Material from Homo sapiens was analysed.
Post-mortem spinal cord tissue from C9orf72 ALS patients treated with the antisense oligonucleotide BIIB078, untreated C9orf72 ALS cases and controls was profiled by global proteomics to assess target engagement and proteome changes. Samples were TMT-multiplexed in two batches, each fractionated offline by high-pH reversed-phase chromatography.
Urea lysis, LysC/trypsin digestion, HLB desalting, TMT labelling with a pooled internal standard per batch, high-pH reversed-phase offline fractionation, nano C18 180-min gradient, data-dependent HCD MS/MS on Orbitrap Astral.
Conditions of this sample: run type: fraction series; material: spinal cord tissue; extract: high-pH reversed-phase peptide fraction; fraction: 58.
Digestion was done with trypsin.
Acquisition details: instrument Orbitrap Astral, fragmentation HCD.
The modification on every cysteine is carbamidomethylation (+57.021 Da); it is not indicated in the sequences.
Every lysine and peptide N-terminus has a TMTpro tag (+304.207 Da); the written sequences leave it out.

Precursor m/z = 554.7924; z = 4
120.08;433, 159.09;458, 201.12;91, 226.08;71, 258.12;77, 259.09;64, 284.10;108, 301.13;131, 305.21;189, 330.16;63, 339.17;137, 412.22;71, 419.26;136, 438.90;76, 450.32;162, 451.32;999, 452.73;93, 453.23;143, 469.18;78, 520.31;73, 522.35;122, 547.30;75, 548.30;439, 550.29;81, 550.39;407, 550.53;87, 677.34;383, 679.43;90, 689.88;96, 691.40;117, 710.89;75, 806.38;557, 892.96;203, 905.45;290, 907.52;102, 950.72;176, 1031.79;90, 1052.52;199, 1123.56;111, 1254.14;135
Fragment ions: immonium F (120.08), immonium W (159.09), internal AW (258.12), internal EE (259.09), internal WN (301.13), tag ion (305.21), b1 (419.26), y1 (451.32), a2 (520.31), y6^2 (547.30), b2 (548.30), prec-18^4 (550.29), y2 (550.39), prec-17^4 (550.53), b3 (677.34), y3 (679.43), b4 (806.38), b5 (905.45), y5 (907.52), b6 (1052.52), b7 (1123.56)
Peptide: NEEEVFAWNNEVK
Conf.: 0.99
Modifications: only the fixed ones
Molecular formula: C87[13C]14H152N20[15N]4O31
Calculated monoisotopic mass: 2215.1406 Da
Cleavages seen: 11 of 12
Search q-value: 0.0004